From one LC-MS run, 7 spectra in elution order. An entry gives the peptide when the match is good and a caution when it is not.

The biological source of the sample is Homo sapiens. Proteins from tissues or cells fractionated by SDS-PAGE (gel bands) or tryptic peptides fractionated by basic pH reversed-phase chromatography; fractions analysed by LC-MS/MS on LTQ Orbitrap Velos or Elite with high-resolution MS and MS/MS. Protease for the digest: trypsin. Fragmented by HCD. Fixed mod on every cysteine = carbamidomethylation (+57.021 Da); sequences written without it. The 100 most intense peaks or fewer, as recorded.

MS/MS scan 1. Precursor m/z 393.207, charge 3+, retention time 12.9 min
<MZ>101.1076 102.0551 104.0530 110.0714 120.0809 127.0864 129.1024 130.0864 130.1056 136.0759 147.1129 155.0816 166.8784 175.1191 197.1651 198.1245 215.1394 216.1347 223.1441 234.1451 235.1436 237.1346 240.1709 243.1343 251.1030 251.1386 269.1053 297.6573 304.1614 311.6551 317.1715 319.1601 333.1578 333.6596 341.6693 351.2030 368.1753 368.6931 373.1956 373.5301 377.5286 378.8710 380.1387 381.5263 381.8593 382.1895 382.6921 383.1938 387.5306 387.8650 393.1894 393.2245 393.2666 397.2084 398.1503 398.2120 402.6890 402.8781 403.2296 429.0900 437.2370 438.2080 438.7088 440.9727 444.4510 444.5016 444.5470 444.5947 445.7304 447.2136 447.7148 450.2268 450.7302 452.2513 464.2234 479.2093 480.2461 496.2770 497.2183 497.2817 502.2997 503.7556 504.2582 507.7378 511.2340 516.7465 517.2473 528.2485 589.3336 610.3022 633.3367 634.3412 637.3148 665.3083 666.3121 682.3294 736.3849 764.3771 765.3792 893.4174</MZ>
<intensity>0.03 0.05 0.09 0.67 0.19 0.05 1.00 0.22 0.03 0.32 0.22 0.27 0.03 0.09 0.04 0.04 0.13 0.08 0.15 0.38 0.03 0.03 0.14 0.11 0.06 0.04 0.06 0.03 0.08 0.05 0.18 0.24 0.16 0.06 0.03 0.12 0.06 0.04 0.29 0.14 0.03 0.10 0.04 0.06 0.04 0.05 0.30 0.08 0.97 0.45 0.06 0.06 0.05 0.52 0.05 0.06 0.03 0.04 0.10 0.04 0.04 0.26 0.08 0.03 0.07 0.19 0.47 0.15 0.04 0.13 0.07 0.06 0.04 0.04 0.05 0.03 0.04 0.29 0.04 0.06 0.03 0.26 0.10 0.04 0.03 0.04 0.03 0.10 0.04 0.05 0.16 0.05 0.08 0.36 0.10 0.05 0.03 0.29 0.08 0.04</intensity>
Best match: [+43.0058]-KLEMHVYSK
Probability correct: 0.98
Monoisotopic mass: 1176.5961 Da; Matched intensity: 68%; Backbone bonds with an ion: 8 of 8; Precursor neutral mass: 1176.599 Da
What each peak is:
y(1) +K: 147.11
y(2) +S: 234.15
y(3) +Y: 397.21
y(4) +V: 496.28
y(5) +H: 633.34
y(5) 2+: 317.17
y(6) +M: 764.38
y(6) 2+: 382.69
y(7) +E: 893.42
y(7) 2+: 447.21
y(8) 2+ +L: 503.76
b(5): 682.33
b(5) 2+: 341.67
y(1)-H2O: 129.10
y(1)-NH3: 130.09
y(2)-H2O: 216.13
y(7)-H2O 2+: 438.21
b(4)-NH3: 528.25
b(5)-NH3: 665.31
b(5)-NH3 2+: 333.16
b(7)-NH3 2+: 464.22
b(8)-NH3 2+: 507.74
parent-NH3 3+: 387.53
LE-CO internal: 215.14
HV internal: 237.13
LE internal: 243.13
YS internal: 251.10
MH internal: 269.11
MHV internal: 368.18
EMH-H2O internal: 380.14
EMH internal: 398.15
EMHV internal: 497.22
LEMH internal: 511.23
immonium K: 101.11
immonium E: 102.06
immonium M: 104.05
immonium H: 110.07
immonium Y: 136.08
y(1)-H2O M+1: 130.11
b(5)-NH3 2+ M+1: 333.66
y(6) 2+ M+1: 383.19
parent-NH3 3+ M+1: 387.87
y(3) M+1: 398.21
y(7)-H2O 2+ M+1: 438.71
y(7) 2+ M+1: 447.71
y(4) M+1: 497.28
y(8) 2+ M+1: 504.26
y(5) M+1: 634.34
b(5)-NH3 M+1: 666.31
y(6) M+1: 765.38

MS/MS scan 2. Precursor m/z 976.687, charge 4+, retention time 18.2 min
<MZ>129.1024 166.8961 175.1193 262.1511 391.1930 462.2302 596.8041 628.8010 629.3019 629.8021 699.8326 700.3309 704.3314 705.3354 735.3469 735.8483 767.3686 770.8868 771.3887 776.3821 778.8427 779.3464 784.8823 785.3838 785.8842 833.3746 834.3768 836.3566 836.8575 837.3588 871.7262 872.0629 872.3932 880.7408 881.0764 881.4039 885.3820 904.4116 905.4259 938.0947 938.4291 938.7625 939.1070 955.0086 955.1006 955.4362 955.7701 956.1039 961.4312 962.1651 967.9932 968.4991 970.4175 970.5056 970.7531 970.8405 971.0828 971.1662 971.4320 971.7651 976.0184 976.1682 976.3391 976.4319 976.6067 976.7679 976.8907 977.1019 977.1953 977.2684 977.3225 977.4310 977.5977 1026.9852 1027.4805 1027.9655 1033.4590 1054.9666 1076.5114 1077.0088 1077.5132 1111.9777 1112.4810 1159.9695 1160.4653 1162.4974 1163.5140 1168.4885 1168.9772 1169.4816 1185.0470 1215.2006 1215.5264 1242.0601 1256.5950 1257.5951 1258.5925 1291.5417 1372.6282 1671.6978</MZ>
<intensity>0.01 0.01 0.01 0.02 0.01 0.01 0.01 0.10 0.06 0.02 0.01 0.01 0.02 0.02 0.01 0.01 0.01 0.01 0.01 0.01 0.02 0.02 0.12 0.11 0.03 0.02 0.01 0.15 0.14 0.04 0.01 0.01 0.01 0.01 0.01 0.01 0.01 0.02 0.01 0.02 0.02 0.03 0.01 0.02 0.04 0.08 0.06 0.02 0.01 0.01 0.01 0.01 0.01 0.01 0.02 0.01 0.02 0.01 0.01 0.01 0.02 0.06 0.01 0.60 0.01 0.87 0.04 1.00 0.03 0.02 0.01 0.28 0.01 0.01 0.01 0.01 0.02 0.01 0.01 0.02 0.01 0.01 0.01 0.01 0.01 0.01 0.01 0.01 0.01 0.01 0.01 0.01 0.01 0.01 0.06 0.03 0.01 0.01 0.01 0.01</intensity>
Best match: KAKQEPEVN[+0.9840]GGSGDAVPSGNEVSENMEEEAENQAESR
Probability correct: 0.80
Competing matches: KAKQ[+0.9840]EPEVNGGSGDAVPSGNEVSENMEEEAENQAESR (confidence 0.10)
The doubt is over which residue is modified.
Precursor neutral mass: 3902.719 Da
What each peak is under the best match:
y(1) +R: 175.12
y(2) +S: 262.15
y(3) +E: 391.19
y(4) +A: 462.23
y(6) +NQ: 704.33
y(7) +E: 833.37
y(8) +A: 904.41
y(9) +E: 1033.46
y(10) +E: 1162.50
y(11) +E: 1291.54
y(21) 2+: 1168.49
b(14) 2+: 699.83
b(15) 2+ +A: 735.35
b(16) 2+ +V: 784.88
b(19) 2+ +PSG: 905.43
b(21) 2+ +NE: 1026.99
b(22) 2+ +V: 1076.51
b(26) 3+: 871.73
y(21)-NH3 2+: 1159.97
b(14) 2+ M+1: 700.33
y(6) M+1: 705.34
b(15) 2+ M+1: 735.85
b(16) 2+ M+1: 785.38
b(16) 2+ M+2: 785.88
y(7) M+1: 834.38
b(26) 3+ M+1: 872.06
b(26) 3+ M+2: 872.39
b(21) 2+ M+1: 1027.48
b(22) 2+ M+1: 1077.01
b(22) 2+ M+2: 1077.51
y(21)-NH3 2+ M+1: 1160.47

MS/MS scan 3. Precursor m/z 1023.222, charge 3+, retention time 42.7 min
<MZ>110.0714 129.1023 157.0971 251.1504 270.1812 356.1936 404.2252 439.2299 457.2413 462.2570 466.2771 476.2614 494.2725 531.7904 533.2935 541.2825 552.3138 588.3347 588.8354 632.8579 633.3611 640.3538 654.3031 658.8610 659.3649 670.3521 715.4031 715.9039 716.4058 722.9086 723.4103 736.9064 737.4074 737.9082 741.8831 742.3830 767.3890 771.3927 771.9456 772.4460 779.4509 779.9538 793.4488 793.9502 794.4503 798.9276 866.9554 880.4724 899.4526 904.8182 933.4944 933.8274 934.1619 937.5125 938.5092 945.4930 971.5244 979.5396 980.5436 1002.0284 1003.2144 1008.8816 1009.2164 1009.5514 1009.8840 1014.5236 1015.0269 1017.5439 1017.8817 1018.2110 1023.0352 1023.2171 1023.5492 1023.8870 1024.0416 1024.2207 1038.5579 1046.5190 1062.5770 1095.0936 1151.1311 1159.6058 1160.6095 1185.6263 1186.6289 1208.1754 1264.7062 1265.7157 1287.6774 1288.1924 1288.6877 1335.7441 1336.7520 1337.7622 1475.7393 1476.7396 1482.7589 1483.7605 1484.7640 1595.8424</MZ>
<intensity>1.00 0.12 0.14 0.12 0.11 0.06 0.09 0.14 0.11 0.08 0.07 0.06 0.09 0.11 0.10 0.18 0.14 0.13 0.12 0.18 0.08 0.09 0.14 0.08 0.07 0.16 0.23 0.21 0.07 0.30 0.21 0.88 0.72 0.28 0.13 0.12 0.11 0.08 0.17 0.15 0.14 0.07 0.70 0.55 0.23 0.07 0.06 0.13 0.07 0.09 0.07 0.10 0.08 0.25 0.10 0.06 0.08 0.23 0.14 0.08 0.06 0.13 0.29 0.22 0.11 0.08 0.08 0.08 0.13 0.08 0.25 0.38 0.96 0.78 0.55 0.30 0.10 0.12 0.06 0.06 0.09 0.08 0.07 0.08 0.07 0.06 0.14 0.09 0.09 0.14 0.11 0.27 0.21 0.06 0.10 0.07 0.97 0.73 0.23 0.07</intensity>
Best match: [+43.0058]-LLSHCLLVTLAAHLPAEFTPAVHASLDK
Probability correct: 0.99
Monoisotopic mass: 3066.6325 Da; Matched intensity: 69%; Backbone bonds with an ion: 17 of 27; Precursor neutral mass: 3066.644 Da
What each peak is:
y(4): 462.26
y(5) +A: 533.29
y(6) +H: 670.35
y(9) +PAV: 937.51
y(10) +T: 1038.56
y(11) +F: 1185.63
y(14) +PAE: 1482.76
y(14) 2+: 741.88
y(15) +L: 1595.84
y(16) 2+ +H: 866.96
y(22) 2+: 1151.13
y(26) 3+: 933.49
b(1) +[+43.0058]-L: 157.10
b(2) +L: 270.18
b(4) +SH: 494.27
b(5) +C: 654.30
b(6) +L: 767.39
b(7) +L: 880.47
b(8) +V: 979.54
b(11) +TLA: 1264.71
b(11) 2+: 632.86
b(12) +A: 1335.74
b(13) 2+ +H: 736.91
b(14) 2+ +L: 793.45
b(4)-H2O: 476.26
b(9)-H2O: 1062.58
b(9)-H2O 2+: 531.79
b(10)-H2O 2+: 588.33
a(1): 129.10
a(4): 466.28
parent 3+: 1023.22
HL internal: 251.15
immonium H: 110.07
b(10)-H2O 2+ M+1: 588.84
b(11) 2+ M+1: 633.36
b(13) 2+ M+1: 737.41
b(13) 2+ M+2: 737.91
y(14) 2+ M+1: 742.38
b(14) 2+ M+1: 793.95
b(14) 2+ M+2: 794.45
y(26) 3+ M+1: 933.83
y(26) 3+ M+2: 934.16
y(9) M+1: 938.51
b(8) M+1: 980.54
parent 3+ M+1: 1023.55
parent 3+ M+2: 1023.89
parent 3+ M+3: 1024.22
y(11) M+1: 1186.63
b(11) M+1: 1265.72
b(12) M+1: 1336.75
b(12) M+2: 1337.76
y(14) M+1: 1483.76
y(14) M+2: 1484.76

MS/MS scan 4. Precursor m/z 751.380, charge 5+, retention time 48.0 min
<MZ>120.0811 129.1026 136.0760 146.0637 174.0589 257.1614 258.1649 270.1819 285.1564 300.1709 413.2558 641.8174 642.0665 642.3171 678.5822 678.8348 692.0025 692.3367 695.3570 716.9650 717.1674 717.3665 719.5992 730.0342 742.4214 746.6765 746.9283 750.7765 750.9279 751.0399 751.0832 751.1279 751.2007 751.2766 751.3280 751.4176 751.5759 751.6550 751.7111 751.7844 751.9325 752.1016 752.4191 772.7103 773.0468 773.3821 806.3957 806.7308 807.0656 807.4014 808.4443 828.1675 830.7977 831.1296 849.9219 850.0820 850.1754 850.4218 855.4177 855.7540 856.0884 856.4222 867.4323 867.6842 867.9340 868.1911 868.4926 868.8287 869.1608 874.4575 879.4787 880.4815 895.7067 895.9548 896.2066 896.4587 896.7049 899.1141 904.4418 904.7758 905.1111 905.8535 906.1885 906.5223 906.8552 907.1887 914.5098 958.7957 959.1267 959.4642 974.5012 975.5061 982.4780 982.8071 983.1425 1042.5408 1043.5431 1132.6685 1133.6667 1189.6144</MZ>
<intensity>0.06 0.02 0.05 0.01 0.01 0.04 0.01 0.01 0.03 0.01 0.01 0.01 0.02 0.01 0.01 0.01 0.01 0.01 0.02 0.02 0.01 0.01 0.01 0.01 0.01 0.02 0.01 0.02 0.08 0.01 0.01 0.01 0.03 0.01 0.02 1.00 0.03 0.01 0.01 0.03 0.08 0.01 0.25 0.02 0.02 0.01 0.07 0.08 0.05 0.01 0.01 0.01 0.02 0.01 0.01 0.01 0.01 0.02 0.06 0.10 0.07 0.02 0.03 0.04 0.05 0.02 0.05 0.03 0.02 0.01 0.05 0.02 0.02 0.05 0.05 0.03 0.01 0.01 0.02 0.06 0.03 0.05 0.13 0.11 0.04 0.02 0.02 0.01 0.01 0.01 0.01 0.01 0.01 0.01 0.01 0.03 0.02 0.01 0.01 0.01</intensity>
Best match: [+42.0106]-MIASHLLAYFFTELNHDQVQKVDQYLYHMR
Probability correct: 0.90
Monoisotopic mass: 3751.8279 Da; Matched intensity: 26%; Backbone bonds with an ion: 9 of 29; Precursor neutral mass: 3751.864 Da
What each peak is:
y(16) 3+: 692.00
y(18) 3+ +EL: 772.71
y(19) 3+ +T: 806.40
y(20) 3+ +F: 855.42
y(21) 3+ +F: 904.44
y(22) 3+ +Y: 958.80
y(23) 3+ +A: 982.48
b(1) +[+42.0106]-M: 174.06
b(6): 695.36
b(7) +L: 808.44
b(8) +A: 879.48
b(9) +Y: 1042.54
b(10) +F: 1189.61
a(1): 146.06
immonium F: 120.08
immonium Y: 136.08
y(16) 3+ M+1: 692.34
y(18) 3+ M+1: 773.05
y(18) 3+ M+2: 773.38
y(19) 3+ M+1: 806.73
y(19) 3+ M+2: 807.07
y(19) 3+ M+3: 807.40
y(20) 3+ M+1: 855.75
y(20) 3+ M+2: 856.09
y(20) 3+ M+3: 856.42
b(8) M+1: 880.48
y(21) 3+ M+1: 904.78
y(21) 3+ M+2: 905.11
y(22) 3+ M+1: 959.13
y(22) 3+ M+2: 959.46
y(23) 3+ M+1: 982.81
y(23) 3+ M+2: 983.14
b(9) M+1: 1043.54

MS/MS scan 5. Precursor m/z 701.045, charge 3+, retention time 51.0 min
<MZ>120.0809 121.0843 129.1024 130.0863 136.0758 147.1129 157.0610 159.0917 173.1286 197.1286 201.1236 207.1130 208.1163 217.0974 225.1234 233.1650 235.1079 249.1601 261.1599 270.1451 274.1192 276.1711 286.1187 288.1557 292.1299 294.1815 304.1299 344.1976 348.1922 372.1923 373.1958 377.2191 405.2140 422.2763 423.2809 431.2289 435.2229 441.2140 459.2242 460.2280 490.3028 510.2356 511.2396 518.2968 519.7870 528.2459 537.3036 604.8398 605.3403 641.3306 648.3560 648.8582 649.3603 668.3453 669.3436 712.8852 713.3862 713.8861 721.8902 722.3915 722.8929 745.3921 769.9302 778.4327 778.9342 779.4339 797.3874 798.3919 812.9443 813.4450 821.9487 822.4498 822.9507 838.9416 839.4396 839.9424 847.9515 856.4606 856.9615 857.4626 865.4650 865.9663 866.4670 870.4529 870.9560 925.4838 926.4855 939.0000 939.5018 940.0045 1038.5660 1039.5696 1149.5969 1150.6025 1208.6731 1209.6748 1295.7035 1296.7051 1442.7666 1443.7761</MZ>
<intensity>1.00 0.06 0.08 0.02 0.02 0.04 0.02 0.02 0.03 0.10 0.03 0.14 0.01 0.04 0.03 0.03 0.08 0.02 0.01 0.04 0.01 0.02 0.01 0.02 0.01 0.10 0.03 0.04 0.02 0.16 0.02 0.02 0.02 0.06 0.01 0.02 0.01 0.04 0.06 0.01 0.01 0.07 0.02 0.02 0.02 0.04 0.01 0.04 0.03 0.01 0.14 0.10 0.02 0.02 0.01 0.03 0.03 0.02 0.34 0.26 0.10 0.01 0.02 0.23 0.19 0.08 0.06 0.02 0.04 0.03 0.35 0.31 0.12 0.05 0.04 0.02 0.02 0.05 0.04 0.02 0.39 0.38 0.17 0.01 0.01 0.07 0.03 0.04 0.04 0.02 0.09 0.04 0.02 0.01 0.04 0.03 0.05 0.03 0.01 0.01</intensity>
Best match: [-17.0265]-QLFSSLFSGILKEMDKFK
Probability correct: 0.99
Monoisotopic mass: 2100.0965 Da; Matched intensity: 93%; Backbone bonds with an ion: 15 of 17; Precursor neutral mass: 2100.113 Da
What each peak is:
y(1) +K: 147.11
y(2) +F: 294.18
y(3) +K: 422.28
y(4) +D: 537.30
y(5) +M: 668.35
y(6) +E: 797.39
y(7) +K: 925.48
y(8) +L: 1038.57
y(8) 2+: 519.79
y(10) +GI: 1208.67
y(10) 2+: 604.84
y(11) +S: 1295.70
y(11) 2+: 648.36
y(12) +F: 1442.77
y(12) 2+: 721.89
y(13) 2+ +L: 778.43
y(14) 2+ +S: 821.95
y(15) 2+ +S: 865.47
y(16) 2+ +F: 939.00
b(2) +[-17.0265]-QL: 225.12
b(3) +F: 372.19
b(4) +S: 459.22
y(1)-H2O: 129.10
y(1)-NH3: 130.09
y(2)-H2O: 276.17
y(12)-H2O 2+: 712.89
y(14)-H2O 2+: 812.94
y(15)-H2O 2+: 856.46
b(2)-H2O: 207.11
b(4)-H2O: 441.21
b(5)-H2O: 528.25
b(6)-H2O: 641.33
a(2): 197.13
a(3): 344.20
a(4): 431.23
SL-CO internal: 173.13
SL internal: 201.12
FS-H2O internal: 217.10
LF-CO internal: 233.17
FS internal: 235.11
LF internal: 261.16
SSL-H2O internal: 270.15
FSG-H2O internal: 274.12
SSL internal: 288.16
FSG internal: 292.13
LFS internal: 348.19
LFSG internal: 405.21
LFSS internal: 435.22
immonium F: 120.08
immonium F M+1: 121.08
b(2)-H2O M+1: 208.12
b(3) M+1: 373.20
y(3) M+1: 423.28
b(4) M+1: 460.23
y(10) 2+ M+1: 605.34
y(11) 2+ M+1: 648.86
y(11) 2+ M+2: 649.36
y(5) M+1: 669.34
y(12)-H2O 2+ M+1: 713.39
y(12)-H2O 2+ M+2: 713.89
y(12) 2+ M+1: 722.39
y(12) 2+ M+2: 722.89
y(13) 2+ M+1: 778.93
y(13) 2+ M+2: 779.43
y(6) M+1: 798.39
y(14)-H2O 2+ M+1: 813.45
y(14) 2+ M+1: 822.45
y(14) 2+ M+2: 822.95
y(15)-H2O 2+ M+1: 856.96
y(15)-H2O 2+ M+2: 857.46
y(15) 2+ M+1: 865.97
y(15) 2+ M+2: 866.47
y(7) M+1: 926.49
y(16) 2+ M+1: 939.50
y(16) 2+ M+2: 940.00
y(8) M+1: 1039.57
y(10) M+1: 1209.67
y(11) M+1: 1296.71
y(12) M+1: 1443.78

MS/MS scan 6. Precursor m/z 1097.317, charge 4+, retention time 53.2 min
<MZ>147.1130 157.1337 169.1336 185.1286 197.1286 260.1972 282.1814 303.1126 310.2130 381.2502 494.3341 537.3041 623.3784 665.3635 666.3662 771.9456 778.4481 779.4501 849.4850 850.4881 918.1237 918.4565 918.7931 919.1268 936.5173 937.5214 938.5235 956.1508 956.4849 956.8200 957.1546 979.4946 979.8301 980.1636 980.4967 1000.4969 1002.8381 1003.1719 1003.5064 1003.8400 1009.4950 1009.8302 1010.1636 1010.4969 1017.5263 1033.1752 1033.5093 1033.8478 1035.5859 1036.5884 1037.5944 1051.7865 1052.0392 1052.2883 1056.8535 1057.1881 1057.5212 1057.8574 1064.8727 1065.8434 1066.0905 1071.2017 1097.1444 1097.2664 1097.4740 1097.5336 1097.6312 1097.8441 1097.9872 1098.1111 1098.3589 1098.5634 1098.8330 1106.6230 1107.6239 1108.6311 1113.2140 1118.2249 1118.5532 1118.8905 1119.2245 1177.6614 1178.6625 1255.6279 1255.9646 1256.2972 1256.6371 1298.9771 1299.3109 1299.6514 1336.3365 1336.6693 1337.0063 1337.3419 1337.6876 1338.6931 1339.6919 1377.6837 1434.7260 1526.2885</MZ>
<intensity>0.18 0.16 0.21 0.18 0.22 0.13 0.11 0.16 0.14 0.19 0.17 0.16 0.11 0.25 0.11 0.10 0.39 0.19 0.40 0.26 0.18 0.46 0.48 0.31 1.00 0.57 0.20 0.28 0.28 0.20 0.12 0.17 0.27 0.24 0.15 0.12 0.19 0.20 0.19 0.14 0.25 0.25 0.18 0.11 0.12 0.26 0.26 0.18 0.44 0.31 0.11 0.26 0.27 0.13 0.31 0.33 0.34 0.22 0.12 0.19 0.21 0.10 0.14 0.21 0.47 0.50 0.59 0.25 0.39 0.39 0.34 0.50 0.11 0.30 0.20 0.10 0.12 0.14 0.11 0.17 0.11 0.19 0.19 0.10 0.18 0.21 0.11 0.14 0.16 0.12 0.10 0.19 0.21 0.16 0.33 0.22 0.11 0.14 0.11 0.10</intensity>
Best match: LAPVLETNIQNCLSHFSLITHGFGSQAICAAVSALQNYIK
Probability correct: 0.99
Monoisotopic mass: 4385.2300 Da; Matched intensity: 34%; Backbone bonds with an ion: 16 of 39; Precursor neutral mass: 4385.239 Da
What each peak is:
y(1) +K: 147.11
y(2) +I: 260.20
y(4) +NY: 537.30
y(5) +Q: 665.36
y(6) +L: 778.45
y(7) +A: 849.49
y(8) +S: 936.52
y(9) +V: 1035.59
y(10) +A: 1106.62
y(11) +A: 1177.66
b(2) +LA: 185.13
b(3) +P: 282.18
b(4) +V: 381.25
b(5) +L: 494.33
b(6) +E: 623.38
b(27) 3+: 979.49
a(2): 157.13
CAA internal: 303.11
PVL internal: 310.21
y(5) M+1: 666.37
y(6) M+1: 779.45
y(7) M+1: 850.49
y(8) M+1: 937.52
y(8) M+2: 938.52
b(27) 3+ M+1: 979.83
b(27) 3+ M+2: 980.16
b(27) 3+ M+3: 980.50
y(9) M+1: 1036.59
y(9) M+2: 1037.59
y(10) M+1: 1107.62
y(10) M+2: 1108.63
y(11) M+1: 1178.66

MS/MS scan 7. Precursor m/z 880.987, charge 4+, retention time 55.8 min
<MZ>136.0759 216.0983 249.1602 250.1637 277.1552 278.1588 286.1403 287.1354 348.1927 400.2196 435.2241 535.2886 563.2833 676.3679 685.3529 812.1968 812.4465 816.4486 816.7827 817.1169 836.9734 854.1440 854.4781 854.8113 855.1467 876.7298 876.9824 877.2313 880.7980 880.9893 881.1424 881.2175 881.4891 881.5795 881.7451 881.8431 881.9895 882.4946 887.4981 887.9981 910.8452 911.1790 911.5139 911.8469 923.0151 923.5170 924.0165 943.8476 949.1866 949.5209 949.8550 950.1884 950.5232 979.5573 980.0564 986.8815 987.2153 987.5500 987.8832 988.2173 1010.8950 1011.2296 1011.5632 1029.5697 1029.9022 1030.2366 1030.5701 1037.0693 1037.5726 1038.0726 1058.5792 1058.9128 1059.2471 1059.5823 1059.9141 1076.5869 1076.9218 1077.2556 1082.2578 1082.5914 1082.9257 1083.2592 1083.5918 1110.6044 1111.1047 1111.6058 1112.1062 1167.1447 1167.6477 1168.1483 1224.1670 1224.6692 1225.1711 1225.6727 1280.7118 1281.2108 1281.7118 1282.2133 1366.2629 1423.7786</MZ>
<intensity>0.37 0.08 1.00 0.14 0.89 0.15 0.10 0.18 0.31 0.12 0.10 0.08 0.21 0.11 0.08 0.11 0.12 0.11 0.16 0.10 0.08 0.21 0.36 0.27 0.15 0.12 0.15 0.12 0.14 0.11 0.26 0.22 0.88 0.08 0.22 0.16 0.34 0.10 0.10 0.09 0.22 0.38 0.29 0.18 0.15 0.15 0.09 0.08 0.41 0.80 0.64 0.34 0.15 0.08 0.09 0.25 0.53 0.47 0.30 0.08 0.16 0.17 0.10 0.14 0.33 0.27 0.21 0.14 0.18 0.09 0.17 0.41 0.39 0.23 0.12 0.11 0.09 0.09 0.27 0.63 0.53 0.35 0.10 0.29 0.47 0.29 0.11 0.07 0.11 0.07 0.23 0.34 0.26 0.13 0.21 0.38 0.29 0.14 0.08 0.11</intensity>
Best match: YLASGAIDGIINIFDIATGKLLHTLEGHAMPIR
Probability correct: 0.99
Monoisotopic mass: 3519.8912 Da; Matched intensity: 81%; Backbone bonds with an ion: 15 of 32; Precursor neutral mass: 3519.919 Da
What each peak is:
y(15) 2+: 836.97
y(16) 2+ +T: 887.50
y(17) 2+ +A: 923.02
y(18) 2+ +I: 979.56
y(19) 2+ +D: 1037.07
y(20) 2+ +F: 1110.60
y(21) 2+ +I: 1167.14
y(22) 2+ +N: 1224.17
y(22) 3+: 816.45
y(23) 2+ +I: 1280.71
y(23) 3+: 854.14
y(25) 3+ +GI: 910.85
y(26) 3+ +D: 949.19
y(27) 3+ +I: 986.88
y(29) 3+ +GA: 1029.57
y(30) 3+ +S: 1058.58
y(31) 3+ +A: 1082.26
b(2) +YL: 277.16
b(3) +A: 348.19
b(4) +S: 435.22
b(6) +GA: 563.28
b(7) +I: 676.37
a(2): 249.16
a(6): 535.29
parent-NH3 4+: 876.73
ASG internal: 216.10
IDG internal: 286.14
ASGA internal: 287.14
immonium Y: 136.08
a(2) M+1: 250.16
b(2) M+1: 278.16
y(22) 3+ M+1: 816.78
y(22) 3+ M+2: 817.12
y(23) 3+ M+1: 854.48
y(23) 3+ M+2: 854.81
y(23) 3+ M+3: 855.15
parent-NH3 4+ M+1: 876.98
parent-NH3 4+ M+2: 877.23
y(16) 2+ M+1: 888.00
y(25) 3+ M+1: 911.18
y(25) 3+ M+2: 911.51
y(25) 3+ M+3: 911.85
y(17) 2+ M+1: 923.52
y(17) 2+ M+2: 924.02
y(26) 3+ M+1: 949.52
y(26) 3+ M+2: 949.86
y(26) 3+ M+3: 950.19
y(18) 2+ M+1: 980.06
y(27) 3+ M+1: 987.22
y(27) 3+ M+2: 987.55
y(27) 3+ M+3: 987.88
y(29) 3+ M+1: 1029.90
y(29) 3+ M+2: 1030.24
y(29) 3+ M+3: 1030.57
y(19) 2+ M+1: 1037.57
y(19) 2+ M+2: 1038.07
y(30) 3+ M+1: 1058.91
y(30) 3+ M+2: 1059.25
y(30) 3+ M+3: 1059.58
y(31) 3+ M+1: 1082.59
y(31) 3+ M+2: 1082.93
y(31) 3+ M+3: 1083.26
y(20) 2+ M+1: 1111.10
y(20) 2+ M+2: 1111.61
y(20) 2+ M+3: 1112.11
y(21) 2+ M+1: 1167.65
y(21) 2+ M+2: 1168.15
y(22) 2+ M+1: 1224.67
y(22) 2+ M+2: 1225.17
y(22) 2+ M+3: 1225.67
y(23) 2+ M+1: 1281.21
y(23) 2+ M+2: 1281.71
y(23) 2+ M+3: 1282.21